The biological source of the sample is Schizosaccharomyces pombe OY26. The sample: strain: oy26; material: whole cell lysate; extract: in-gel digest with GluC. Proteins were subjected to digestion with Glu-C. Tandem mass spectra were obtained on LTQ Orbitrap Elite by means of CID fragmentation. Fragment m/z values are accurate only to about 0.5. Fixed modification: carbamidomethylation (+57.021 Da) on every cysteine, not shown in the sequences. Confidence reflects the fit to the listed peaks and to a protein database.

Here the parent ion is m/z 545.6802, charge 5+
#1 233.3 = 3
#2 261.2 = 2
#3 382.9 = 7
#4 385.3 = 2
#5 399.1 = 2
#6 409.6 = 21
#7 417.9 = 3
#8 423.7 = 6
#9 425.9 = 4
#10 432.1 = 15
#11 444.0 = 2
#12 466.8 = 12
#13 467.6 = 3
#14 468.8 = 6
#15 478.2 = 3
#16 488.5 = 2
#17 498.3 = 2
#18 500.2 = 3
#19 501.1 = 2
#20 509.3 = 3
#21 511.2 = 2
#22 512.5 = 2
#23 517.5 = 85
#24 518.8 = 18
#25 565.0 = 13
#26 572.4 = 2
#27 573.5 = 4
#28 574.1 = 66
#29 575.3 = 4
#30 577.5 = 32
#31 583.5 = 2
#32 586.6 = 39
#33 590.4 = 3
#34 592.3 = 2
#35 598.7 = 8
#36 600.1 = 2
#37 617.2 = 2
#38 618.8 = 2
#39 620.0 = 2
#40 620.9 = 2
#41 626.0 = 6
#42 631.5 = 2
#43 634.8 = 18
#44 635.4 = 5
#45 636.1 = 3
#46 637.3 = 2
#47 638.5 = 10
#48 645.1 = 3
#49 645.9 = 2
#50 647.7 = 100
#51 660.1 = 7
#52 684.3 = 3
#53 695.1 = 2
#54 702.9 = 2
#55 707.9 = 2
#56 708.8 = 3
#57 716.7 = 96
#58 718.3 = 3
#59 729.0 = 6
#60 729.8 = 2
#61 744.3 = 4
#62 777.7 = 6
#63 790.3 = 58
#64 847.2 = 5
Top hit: GM(ox)KFDRGYISPYFITDVKSQKVE [0.90]
PTMs: oxidation on M2
Calculated mass: 2723.3629 Da
Intensity explained: 77%
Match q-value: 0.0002
Species: Schizosaccharomyces pombe
Residues the ladder does not order: G1-S10, S19-E23
Ions assigned:
#1 233.3 = 3 = unassigned
#2 261.2 = 2 = unassigned
#3 382.9 = 7 = unassigned
#4 385.3 = 2 = unassigned
#5 399.1 = 2 = unassigned
#6 409.6 = 21 = y7^2
#7 417.9 = 3 = unassigned
#8 423.7 = 6 = unassigned
#9 425.9 = 4 = unassigned
#10 432.1 = 15 = y11^3
#11 444.0 = 2 = unassigned
#12 466.8 = 12 = y8^2
#13 467.6 = 3 = unassigned
#14 468.8 = 6 = unassigned
#15 478.2 = 3 = unassigned
#16 488.5 = 2 = unassigned
#17 498.3 = 2 = unassigned
#18 500.2 = 3 = unassigned
#19 501.1 = 2 = unassigned
#20 509.3 = 3 = unassigned
#21 511.2 = 2 = unassigned
#22 512.5 = 2 = unassigned
#23 517.5 = 85 = y9^2
#24 518.8 = 18 = y13^3
#25 565.0 = 13 = b14^3 or y10-H2O^2
#26 572.4 = 2 = unassigned
#27 573.5 = 4 = unassigned
#28 574.1 = 66 = y10^2
#29 575.3 = 4 = unassigned
#30 577.5 = 32 = unassigned
#31 583.5 = 2 = unassigned
#32 586.6 = 39 = b10^2
#33 590.4 = 3 = y5
#34 592.3 = 2 = unassigned
#35 598.7 = 8 = b15^3
#36 600.1 = 2 = unassigned
#37 617.2 = 2 = unassigned
#38 618.8 = 2 = unassigned
#39 620.0 = 2 = unassigned
#40 620.9 = 2 = unassigned
#41 626.0 = 6 = unassigned
#42 631.5 = 2 = unassigned
#43 634.8 = 18 = b11^2
#44 635.4 = 5 = unassigned
#45 636.1 = 3 = unassigned
#46 637.3 = 2 = unassigned
#47 638.5 = 10 = y11-H2O^2
#48 645.1 = 3 = unassigned
#49 645.9 = 2 = unassigned
#50 647.7 = 100 = y11^2
#51 660.1 = 7 = unassigned
#52 684.3 = 3 = unassigned
#53 695.1 = 2 = unassigned
#54 702.9 = 2 = unassigned
#55 707.9 = 2 = unassigned
#56 708.8 = 3 = unassigned
#57 716.7 = 96 = b12^2
#58 718.3 = 3 = y6
#59 729.0 = 6 = y12^2
#60 729.8 = 2 = unassigned
#61 744.3 = 4 = unassigned
#62 777.7 = 6 = unassigned
#63 790.3 = 58 = b13^2 or b7-H2O
#64 847.2 = 5 = unassigned